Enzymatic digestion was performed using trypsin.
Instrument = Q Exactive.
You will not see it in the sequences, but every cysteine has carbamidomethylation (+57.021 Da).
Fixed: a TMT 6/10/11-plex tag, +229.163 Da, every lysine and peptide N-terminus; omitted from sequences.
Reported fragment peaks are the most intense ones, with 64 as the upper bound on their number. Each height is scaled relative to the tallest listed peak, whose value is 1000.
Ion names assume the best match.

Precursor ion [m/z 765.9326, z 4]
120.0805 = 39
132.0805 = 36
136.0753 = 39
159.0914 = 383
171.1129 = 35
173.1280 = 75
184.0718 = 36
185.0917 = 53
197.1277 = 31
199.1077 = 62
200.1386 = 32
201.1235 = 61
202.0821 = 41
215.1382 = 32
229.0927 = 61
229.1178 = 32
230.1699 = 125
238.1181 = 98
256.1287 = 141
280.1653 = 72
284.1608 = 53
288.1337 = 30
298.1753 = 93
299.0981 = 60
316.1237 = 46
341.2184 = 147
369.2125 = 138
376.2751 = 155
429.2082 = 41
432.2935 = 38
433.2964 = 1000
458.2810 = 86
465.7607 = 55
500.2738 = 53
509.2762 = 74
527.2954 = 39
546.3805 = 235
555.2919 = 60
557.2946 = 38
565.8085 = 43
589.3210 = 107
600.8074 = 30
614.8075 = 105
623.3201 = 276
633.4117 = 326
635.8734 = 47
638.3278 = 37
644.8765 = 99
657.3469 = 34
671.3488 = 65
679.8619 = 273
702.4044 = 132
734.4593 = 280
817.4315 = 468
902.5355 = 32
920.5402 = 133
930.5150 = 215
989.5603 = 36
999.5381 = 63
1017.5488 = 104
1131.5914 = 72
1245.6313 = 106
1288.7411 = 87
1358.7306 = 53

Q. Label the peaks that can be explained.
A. y1 at 376.28; y2 at 433.30; y3 at 546.38; y4 at 633.41; y5 at 734.46; y6 at 920.54; y10 at 1288.74; y10²⁺ at 644.88; b2 at 458.28; b3 at 589.32; b4 at 702.40; b5 at 817.43; b6 at 930.52; b7 at 1017.55; b8 at 1131.59; b9 at 1245.63; y6-H2O at 902.54; y10-H2O²⁺ at 635.87; b7-H2O at 999.54; int. GL at 171.11; int. LS-CO at 173.13; int. SN-H2O at 184.07; int. VP at 197.13; int. PT at 199.11; int. LS at 201.12; int. SN at 202.08; int. LT at 215.14; int. NN at 229.09; int. LD at 229.12; int. PTG-H2O at 238.12; int. PTG at 256.13; int. TVP-H2O at 280.17; int. WT at 288.13; int. TVP at 298.18; int. SNN at 316.12; int. NLL at 341.22; int. PTGL at 369.21; int. LSNN at 429.21; int. PTGLW at 555.29; imm(W) at 159.09; whole tag at 230.17

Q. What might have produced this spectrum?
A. LDMLDLSNNLLTTVPTGLWTSLGK
Confidence in the match: 99%

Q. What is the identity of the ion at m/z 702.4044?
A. m/z 702.4044: b4, the first 4 residues (LDML), charge 1+.

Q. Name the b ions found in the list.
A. b2, b3, b4, b5, b6, b7, b8 and b9.

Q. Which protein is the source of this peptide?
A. Leucine rich alpha-2-glycoprotein 1 (LRG1, A0AAA9TBW3), residues 274 to 297.

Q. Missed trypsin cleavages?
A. None were missed.